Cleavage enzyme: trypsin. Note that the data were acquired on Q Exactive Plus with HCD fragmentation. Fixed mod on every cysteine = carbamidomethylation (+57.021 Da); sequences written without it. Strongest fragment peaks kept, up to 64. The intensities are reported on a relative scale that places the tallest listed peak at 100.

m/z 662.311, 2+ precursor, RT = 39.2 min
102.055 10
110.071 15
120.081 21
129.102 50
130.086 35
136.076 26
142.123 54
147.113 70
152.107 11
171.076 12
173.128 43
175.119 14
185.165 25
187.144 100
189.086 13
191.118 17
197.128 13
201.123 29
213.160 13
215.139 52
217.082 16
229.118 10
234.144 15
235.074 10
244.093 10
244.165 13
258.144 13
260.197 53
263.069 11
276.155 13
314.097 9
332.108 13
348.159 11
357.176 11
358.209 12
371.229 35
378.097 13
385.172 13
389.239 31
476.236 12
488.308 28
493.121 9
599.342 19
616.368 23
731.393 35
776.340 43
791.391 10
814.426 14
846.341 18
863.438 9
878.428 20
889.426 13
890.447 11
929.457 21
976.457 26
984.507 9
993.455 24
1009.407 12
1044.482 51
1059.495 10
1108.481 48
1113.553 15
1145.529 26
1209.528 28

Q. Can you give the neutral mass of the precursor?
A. First m/z − 1.00728, then × 2: 1322.607 Da.

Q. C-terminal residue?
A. Lysine, K.

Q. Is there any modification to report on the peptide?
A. Yes, the following: oxidation on M3.

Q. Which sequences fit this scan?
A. SLM[Oxidation]SLGNEAEEK, almost certain

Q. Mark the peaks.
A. 147.113 -> y1+ | 276.155 -> y2+ | 476.236 -> y4+ | 776.340 -> y7+ | 889.426 -> y8+ | 976.457 -> y9+ | 201.123 -> b2+ | 348.159 -> b3+ | 129.102 -> y1-H2O+ | 130.086 -> y1-NH3+ | 258.144 -> y2-H2O+ | 1059.495 -> y10-CH4SO+ | 173.128 -> a2+ | 102.055 -> Imm-E
Probable co-eluting peptide: ITDDM[Oxidation]DQVELK (2+), giving 215.139 -> b2+ | 260.197 -> y2+ | 389.239 -> y3+ | 488.308 -> y4+ | 616.368 -> y5+ | 731.393 -> y6+ | 878.428 -> y7+ | 993.455 -> y8+ | 1108.481 -> y9+ | 1209.528 -> y10+